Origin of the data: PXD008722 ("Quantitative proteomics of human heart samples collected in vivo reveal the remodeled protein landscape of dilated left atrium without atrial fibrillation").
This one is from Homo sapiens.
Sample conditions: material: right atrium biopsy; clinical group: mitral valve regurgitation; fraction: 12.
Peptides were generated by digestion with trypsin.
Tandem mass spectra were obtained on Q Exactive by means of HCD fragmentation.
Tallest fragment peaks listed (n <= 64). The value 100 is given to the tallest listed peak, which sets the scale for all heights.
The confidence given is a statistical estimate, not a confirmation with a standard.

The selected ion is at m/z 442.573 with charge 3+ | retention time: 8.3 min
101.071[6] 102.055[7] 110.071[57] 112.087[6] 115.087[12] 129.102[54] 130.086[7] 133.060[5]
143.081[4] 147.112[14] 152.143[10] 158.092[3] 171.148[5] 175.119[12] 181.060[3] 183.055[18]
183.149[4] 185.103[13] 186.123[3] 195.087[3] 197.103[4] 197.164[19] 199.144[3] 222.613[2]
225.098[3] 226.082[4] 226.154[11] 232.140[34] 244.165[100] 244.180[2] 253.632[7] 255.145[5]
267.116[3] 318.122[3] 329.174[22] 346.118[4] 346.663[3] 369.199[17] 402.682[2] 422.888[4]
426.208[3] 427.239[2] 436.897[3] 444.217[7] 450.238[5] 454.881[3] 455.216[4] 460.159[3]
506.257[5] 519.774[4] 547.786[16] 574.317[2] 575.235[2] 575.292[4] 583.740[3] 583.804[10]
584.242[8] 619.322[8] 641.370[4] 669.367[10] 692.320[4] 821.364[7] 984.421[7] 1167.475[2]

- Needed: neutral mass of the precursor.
  1324.697 Da, i.e. (m/z − 1.00728) × 3.

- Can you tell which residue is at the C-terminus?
  Arginine, symbol R.

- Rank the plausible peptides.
  AAQRLEGRPDGR
Probability correct: 0.99

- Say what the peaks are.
    101.071 Imm-Q
  102.055 Imm-E
  112.087 Imm-R-NH3
  115.087 a2
  143.081 b2
  158.092 y1-NH3
  175.119 y1
  222.613 y4++
  232.140 y2
  329.174 y6++
  426.208 y4-H2O
  427.239 b4
  436.897 parent-NH3+++
  444.217 y4
  450.238 y8++
  519.774 y9-NH3++
  547.786 b10++
  583.804 y10-NH3++
  619.322 y11-NH3++
  641.370 a6
  669.367 b6

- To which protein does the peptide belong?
  Myotubularin-related protein 5 (SBF1, O95248), residues 1681 to 1692.

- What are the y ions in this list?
  y1, y2, y4, y6 and y8.

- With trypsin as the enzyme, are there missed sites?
  The enzyme failed to cut after R4, giving a count of 1.

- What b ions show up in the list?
  b2, b4, b6 and b10.